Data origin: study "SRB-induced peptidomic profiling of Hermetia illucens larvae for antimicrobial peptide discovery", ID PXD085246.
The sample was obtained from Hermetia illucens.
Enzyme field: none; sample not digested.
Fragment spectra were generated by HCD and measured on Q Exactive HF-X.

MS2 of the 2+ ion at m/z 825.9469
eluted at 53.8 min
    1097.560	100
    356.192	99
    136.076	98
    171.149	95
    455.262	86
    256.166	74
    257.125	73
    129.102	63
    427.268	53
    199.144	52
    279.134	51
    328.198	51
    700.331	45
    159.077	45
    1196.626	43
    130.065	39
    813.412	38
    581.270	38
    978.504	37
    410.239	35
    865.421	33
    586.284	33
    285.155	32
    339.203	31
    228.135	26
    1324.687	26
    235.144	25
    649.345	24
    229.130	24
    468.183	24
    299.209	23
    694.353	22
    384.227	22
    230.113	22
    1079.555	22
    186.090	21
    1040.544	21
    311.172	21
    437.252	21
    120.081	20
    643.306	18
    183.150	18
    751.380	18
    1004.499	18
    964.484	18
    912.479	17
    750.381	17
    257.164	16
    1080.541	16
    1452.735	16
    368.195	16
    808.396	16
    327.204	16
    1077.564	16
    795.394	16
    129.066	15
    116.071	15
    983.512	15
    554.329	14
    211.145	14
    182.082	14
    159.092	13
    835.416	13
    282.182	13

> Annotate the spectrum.
y5 586.284; y6 643.306; y7 700.331; y8 813.412; y9 912.479; y10 983.512; y11 1040.544; y12 1097.560; y13 1196.626; y15 1324.687; y17 1452.735; b2 199.144; b3 256.166; b4 327.204; b5 384.227; b6 455.262; b7 554.329; y8-H2O 795.394; y12-H2O 1079.555; b6-H2O 437.252; a2 171.149; a4 299.209; a6 427.268; int. VGA 228.135; int. GAGA 257.125; int. VGAG 285.155

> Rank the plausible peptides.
{"VVGAGAVGGAVLGGHTDIT": "almost certain, 99%"}

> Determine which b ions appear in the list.
b2, b3, b4, b5, b6 and b7.

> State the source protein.
Uncharacterized protein (HERILL_LOCUS8358, A0A7R8URQ8), residues 181 to 199.

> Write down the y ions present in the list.
y5, y6, y7, y8, y9, y10, y11, y12, y13, y15 and y17.